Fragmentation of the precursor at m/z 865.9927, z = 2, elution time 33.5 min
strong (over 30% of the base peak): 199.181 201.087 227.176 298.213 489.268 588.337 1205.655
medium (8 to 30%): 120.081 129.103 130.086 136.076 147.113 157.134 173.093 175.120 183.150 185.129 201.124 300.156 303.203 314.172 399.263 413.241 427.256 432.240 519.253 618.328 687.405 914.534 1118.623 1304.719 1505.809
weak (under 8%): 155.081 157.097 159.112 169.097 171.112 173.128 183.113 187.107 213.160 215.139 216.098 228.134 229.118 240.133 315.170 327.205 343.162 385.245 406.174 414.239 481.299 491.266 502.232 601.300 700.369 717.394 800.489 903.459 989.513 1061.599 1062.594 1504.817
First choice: LIAEVSGFNIVVGEGVK (secure, 99%)
Mods: none; Formula: C79H131N19O24; Monoisotopic mass: 1729.9614 Da; Intensity explained: 82%; Cleavages seen: 13 of 16; Precursor neutral mass: 1729.971 Da; Order not shown by the fragments: G13-E14, G15-V16
Identified fragments:
147.113  y1
303.203  y3
489.268  y5
588.337  y6
687.405  y7
800.489  y8
914.534  y9
1061.599  y10
1118.623  y11
1205.655  y12
1304.719  y13
717.394  y14++
1504.817  y15
227.176  b2
298.213  b3
427.256  b4
129.103  y1-H2O
130.086  y1-NH3
414.239  y4-H2O
199.181  a2
399.263  a4
157.097  int VG
157.134  int IA-CO
159.112  int VS-CO
169.097  int VS-H2O
173.093  int AE-CO
185.129  int IA
187.107  int VS
201.087  int AE
201.124  int EV-CO
213.160  int IV
228.134  int NI
229.118  int EV
300.156  int AEV
314.172  int IAE
327.205  int NIV
343.162  int VGEG
406.174  int SGFN
413.241  int IAEV
120.081  immonium F
1062.594  y10 13C
1505.809  y15 13C

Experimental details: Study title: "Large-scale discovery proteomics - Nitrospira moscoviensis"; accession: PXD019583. Sample: Nitrospira moscoviensis. Sample details: strain: M-1; genome: NZ_CP011801.1; material: cells; medium: NOB mineral salts medium with nitrite; setting: membrane bioreactor, steady state; extract: membrane protein fraction (DDM solubilised). The proteins underwent trypsin digestion. The mass spectrometer was Q Exactive.